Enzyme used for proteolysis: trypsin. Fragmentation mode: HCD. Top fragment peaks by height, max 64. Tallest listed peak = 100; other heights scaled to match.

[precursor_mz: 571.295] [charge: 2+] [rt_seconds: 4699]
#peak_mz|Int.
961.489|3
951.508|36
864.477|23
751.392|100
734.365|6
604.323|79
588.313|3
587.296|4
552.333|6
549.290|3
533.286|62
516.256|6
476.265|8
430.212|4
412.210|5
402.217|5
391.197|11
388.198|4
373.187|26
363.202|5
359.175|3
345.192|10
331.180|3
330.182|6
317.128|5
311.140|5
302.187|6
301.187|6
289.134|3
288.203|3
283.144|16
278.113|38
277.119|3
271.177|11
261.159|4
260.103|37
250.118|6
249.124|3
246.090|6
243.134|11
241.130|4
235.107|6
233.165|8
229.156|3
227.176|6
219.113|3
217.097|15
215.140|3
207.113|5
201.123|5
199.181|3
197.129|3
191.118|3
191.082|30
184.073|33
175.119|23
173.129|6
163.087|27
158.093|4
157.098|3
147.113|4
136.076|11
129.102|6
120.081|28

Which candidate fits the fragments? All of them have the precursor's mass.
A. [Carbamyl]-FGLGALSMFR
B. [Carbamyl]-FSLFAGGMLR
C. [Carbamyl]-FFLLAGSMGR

Answer: B ([Carbamyl]-FSLFAGGMLR). Matching the b and y ions to the spectrum gives 5 for A, 11 for B and 4 for C.

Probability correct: 0.99
Annotation: 175.119 -> y1+ | 288.203 -> y2+ | 476.265 -> y4+ | 533.286 -> y5+ | 604.323 -> y6+ | 751.392 -> y7+ | 864.477 -> y8+ | 951.508 -> y9+ | 191.082 -> b1+ | 278.113 -> b2+ | 391.197 -> b3+ | 158.093 -> y1-NH3+ | 271.177 -> y2-NH3+ | 402.217 -> y3-NH3+ | 516.256 -> y5-NH3+ | 587.296 -> y6-NH3+ | 734.365 -> y7-NH3+ | 260.103 -> b2-H2O+ | 373.187 -> b3-H2O+ | 163.087 -> a1+ | 250.118 -> a2+ | 363.202 -> a3+ | 173.129 -> internal SL-CO | 191.118 -> internal FA-CO | 201.123 -> internal SL | 219.113 -> internal FA | 233.165 -> internal LF-CO | 246.090 -> internal GGM | 261.159 -> internal LF | 317.128 -> internal AGGM | 359.175 -> internal GGML | 120.081 -> Imm-F